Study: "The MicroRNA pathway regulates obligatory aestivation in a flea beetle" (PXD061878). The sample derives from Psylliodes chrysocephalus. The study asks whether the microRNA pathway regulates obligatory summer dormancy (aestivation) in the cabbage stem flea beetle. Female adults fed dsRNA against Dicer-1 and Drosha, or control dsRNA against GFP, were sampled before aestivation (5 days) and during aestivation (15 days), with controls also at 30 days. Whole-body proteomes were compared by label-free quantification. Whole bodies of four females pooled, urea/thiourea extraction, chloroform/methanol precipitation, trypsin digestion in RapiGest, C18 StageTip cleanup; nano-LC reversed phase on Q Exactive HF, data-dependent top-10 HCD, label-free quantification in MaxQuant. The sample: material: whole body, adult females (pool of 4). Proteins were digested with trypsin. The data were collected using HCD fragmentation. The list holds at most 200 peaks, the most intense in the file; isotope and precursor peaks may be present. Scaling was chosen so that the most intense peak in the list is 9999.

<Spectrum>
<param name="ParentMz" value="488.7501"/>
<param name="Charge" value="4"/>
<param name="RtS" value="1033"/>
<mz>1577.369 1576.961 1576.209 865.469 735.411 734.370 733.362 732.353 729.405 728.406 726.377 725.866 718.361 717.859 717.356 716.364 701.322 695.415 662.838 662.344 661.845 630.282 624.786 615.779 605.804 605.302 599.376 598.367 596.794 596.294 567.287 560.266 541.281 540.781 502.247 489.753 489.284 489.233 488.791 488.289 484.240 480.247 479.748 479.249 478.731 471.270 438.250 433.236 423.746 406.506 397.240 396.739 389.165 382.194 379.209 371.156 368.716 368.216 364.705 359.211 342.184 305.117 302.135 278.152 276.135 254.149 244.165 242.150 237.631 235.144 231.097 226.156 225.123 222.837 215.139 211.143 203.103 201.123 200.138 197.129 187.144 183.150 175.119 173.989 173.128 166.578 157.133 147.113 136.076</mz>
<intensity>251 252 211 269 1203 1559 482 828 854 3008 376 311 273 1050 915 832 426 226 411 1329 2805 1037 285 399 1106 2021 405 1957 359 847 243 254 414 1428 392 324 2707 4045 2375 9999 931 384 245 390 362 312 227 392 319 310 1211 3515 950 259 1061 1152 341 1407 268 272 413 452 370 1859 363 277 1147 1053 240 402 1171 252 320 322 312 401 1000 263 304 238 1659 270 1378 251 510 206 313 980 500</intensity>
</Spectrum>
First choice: TEASIQLESQHPEAQKR
Match probability: 99%
Other contenders: n/a
Chemical formula: C81H134N26O30
Precursor error: -2.4 ppm
Matched intensity: 31%
Bond coverage: 10 of 16
Species: Psylliodes chrysocephalus
Neutral mass: 1950.971 Da
Fragment matches:
mz,ion
728.406,y6
661.845,y11^2
605.302,y10^2
540.781,y9^2
175.119,y1
662.344,y11^2 M+1
231.097,b2
371.156,b4-H2O
605.804,y10^2 M+1
717.859,y12-NH3^2 M+1
203.103,a2
389.165,b4
717.356,y12-NH3^2
729.405,y6 M+1
596.294,y10-H2O^2
541.281,y9^2 M+1
502.247,b5
433.236,y7^2
726.377,b7-NH3
302.135,b3
596.794,y10-H2O^2 M+1
725.866,y12^2
718.361,y12-NH3^2 M+2
865.469,y7
364.705,y6^2